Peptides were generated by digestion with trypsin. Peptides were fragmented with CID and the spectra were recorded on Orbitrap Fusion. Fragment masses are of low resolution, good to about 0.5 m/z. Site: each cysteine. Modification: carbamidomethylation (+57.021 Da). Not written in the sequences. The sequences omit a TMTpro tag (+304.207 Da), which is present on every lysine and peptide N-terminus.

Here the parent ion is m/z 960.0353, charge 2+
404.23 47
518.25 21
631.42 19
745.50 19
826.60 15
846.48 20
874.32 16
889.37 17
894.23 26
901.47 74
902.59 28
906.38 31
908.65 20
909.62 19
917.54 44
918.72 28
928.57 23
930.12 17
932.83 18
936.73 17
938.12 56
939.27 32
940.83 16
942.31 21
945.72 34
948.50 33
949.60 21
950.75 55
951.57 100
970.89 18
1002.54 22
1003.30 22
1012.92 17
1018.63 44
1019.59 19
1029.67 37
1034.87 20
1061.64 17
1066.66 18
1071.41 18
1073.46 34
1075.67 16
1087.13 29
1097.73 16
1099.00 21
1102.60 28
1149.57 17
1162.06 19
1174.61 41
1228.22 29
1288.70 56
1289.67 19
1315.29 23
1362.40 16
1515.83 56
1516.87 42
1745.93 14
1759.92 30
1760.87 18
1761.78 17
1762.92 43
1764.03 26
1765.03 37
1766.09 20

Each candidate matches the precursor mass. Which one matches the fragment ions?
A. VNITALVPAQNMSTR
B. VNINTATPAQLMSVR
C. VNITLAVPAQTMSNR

(B)
b and y ions matched to peaks: 6 for A, 13 for B and 6 for C.

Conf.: 99%
Ion assignments: 901.47 [y8], 1288.70 [y12], 1515.83 [y14], 950.75 [prec-H2O 2+], 404.23 [b1], 917.54 [b6], 1018.63 [b7], 1516.87 [y14 isotope], 1174.61 [y11], 1073.46 [y10], 918.72 [b6 isotope], 902.59 [y8 isotope], 1002.54 [y9], 518.25 [b2], 846.48 [b5], 1289.67 [y12 isotope], 1019.59 [b7 isotope], 745.50 [b4], 631.42 [b3]